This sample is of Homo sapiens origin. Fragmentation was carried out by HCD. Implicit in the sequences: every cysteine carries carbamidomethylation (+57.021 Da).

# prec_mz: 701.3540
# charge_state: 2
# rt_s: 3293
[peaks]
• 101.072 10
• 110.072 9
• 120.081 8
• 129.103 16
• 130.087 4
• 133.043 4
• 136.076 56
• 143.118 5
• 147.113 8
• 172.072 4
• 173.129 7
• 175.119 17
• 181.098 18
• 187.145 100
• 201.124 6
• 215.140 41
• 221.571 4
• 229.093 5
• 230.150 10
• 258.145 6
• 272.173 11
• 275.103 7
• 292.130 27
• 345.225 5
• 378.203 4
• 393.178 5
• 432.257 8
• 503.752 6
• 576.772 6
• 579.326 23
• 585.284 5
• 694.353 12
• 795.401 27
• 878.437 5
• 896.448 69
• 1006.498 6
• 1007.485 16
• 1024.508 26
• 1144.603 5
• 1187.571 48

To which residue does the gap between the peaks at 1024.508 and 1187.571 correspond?
The residue mass of tyrosine (Y) is 163.063, which matches the gap of 163.063.

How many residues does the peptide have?
Residues: 12.

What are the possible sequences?
TIYQTTDFSGIR, high, 99%

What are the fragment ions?
immonium Q 101.072; immonium F 120.081; immonium Y 136.076; y1 175.119; a2 187.145; b2 215.140; int SGI 258.145; int YQ 292.130; y3 345.225; b3 378.203; int YQT 393.178; y4 432.257; y9-18^2+ 503.752; y5 579.326; y10-18^2+ 585.284; y6 694.353; y7 795.401; y8-18 878.437; y8 896.448; y9-18 1006.498; y9-17 1007.485; y9 1024.508; y10 1187.571

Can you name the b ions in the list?
b2 and b3.

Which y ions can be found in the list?
y1, y3, y4, y5, y6, y7, y8, y9 and y10.

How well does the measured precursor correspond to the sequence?
The error is -0.1 ppm, given a calculated m/z of 701.3541.

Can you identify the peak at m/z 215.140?
The peak at m/z 215.140 belongs to b2, i.e. the first 2 residues (TI), charge 1+.